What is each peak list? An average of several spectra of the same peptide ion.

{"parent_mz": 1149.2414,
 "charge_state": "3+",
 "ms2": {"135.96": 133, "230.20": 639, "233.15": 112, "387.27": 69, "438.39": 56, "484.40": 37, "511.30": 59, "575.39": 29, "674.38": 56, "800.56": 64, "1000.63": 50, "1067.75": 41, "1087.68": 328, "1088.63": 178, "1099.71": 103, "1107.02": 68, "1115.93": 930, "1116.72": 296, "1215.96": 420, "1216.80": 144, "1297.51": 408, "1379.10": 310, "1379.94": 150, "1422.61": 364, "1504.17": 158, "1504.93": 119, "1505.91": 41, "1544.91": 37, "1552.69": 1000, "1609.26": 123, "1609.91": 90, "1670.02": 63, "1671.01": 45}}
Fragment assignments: 230.20 (b2), 387.27 (y3), 575.39 (a5), 800.56 (y7), 1000.63 (y9), 1087.68 (y10), 1088.63 (y10 isotope), 1115.93 (y20(2+) or y29(3+)), 1215.96 (y22(2+)), 1297.51 (y23(2+)), 1379.10 (y24(2+)), 1422.61 (y25(2+)), 1504.17 (y26(2+)), 1552.69 (y27(2+)), 1609.26 (y28(2+)), 1670.02 (y16), 1671.01 (y16 isotope)
Putative peptide: TQLPYSYYSLPFC[+57.0215]RPGTIVDSAENLGEVLR [90%]
Modified residues: carbamidomethylation on C13
Chemical formula: C155H237N39O48S
Calculated monoisotopic mass: 3444.7024 Da
Matched intensity: 77%

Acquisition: The sample is from Zea mays. Fragmentation mode: HCD. Fragments were measured at unit resolution, so match them within 0.5 m/z.